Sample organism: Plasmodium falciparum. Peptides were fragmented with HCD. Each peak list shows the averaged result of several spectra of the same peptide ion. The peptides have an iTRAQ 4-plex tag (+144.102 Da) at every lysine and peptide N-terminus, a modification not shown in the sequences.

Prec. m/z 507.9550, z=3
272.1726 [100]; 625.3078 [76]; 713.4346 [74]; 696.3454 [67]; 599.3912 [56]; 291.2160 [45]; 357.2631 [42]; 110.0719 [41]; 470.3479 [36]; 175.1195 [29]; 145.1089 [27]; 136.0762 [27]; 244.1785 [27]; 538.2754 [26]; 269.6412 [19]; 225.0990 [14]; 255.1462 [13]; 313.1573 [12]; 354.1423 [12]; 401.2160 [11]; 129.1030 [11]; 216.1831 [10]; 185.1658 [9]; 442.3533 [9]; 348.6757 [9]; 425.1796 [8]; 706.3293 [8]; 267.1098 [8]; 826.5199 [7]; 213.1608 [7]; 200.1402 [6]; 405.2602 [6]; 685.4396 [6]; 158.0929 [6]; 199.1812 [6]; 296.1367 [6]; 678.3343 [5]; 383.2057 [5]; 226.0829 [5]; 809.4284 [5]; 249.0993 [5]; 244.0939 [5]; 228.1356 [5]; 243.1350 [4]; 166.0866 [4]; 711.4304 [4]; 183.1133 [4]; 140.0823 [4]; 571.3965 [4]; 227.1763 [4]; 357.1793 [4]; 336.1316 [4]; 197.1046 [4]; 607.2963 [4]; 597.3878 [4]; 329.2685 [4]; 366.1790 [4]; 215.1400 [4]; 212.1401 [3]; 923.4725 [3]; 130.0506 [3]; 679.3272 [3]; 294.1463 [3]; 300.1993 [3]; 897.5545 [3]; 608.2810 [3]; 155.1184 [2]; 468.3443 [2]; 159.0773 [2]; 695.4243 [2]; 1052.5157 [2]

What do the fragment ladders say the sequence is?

Neutral precursor mass: 1520.843 Da, from m/z 507.9550 at charge 3+.

y ions: C-terminus first, starting mass water plus a proton (19.018):
y1 175.1195: +156.1017 = R
y2 272.1726: +97.0531 = P
y3 401.2160: +129.0434 = E
y4 538.2754: +137.0594 = H
y5 625.3078: +87.0324 = S
y6 696.3454: +71.0376 = A
y7 809.4284: +113.0830 = L/I
y8 923.4725: +114.0441 = N
y9 1052.5157: +129.0432 = E
Between the last y ion and the whole peptide (MH+): 469.33 = a gap that this step does not resolve

b ladder from the N-terminus, baseline proton = 1.007:
b1 244.1785: +243.1712 = V with the terminal +144.10
b2 357.2631: +113.0846 = L/I
b3 470.3479: +113.0848 = L/I
b4 599.3912: +129.0433 = E
b5 713.4346: +114.0434 = N
b6 826.5199: +113.0853 = L/I
b7 897.5545: +71.0346 = A

The peptide matched here is VILENIASHEPR; its mass is calculated as 1520.843 Da. Caveat: nothing in these steps tells L from I.

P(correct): 99%
Fragment assignments: 110.0719 imm(H); 145.1089 whole tag; 158.0929 y1-NH3; 159.0773 internal AS; 175.1195 y1; 197.1046 internal SH-CO; 199.1812 internal IL-CO; 200.1402 internal NI-CO; 215.1400 internal LE-CO; 216.1831 a1; 225.0990 internal SH; 226.0829 internal EN-H2O; 227.1763 internal IL; 228.1356 internal NI; 243.1350 internal LE; 244.0939 internal EN; 244.1785 b1; 249.0993 internal HE-H2O; 255.1462 y2-NH3; 267.1098 internal HE; 269.6412 y4++; 272.1726 y2; 296.1367 internal ASH; 313.1573 y5++; 329.2685 a2; 336.1316 internal SHE-H2O; 348.6757 y6++; 354.1423 internal SHE; 357.1793 internal LEN; 357.2631 b2; 383.2057 y3-H2O; 401.2160 y3; 425.1796 internal ASHE; 442.3533 a3; 470.3479 b3; 538.2754 y4; 571.3965 a4; 599.3912 b4; 607.2963 y5-H2O; 608.2810 y5-NH3; 625.3078 y5; 678.3343 y6-H2O; 679.3272 y6-H2O 13C; 685.4396 a5; 695.4243 b5-H2O; 696.3454 y6; 713.4346 b5; 809.4284 y7; 826.5199 b6; 897.5545 b7; 923.4725 y8; 1052.5157 y9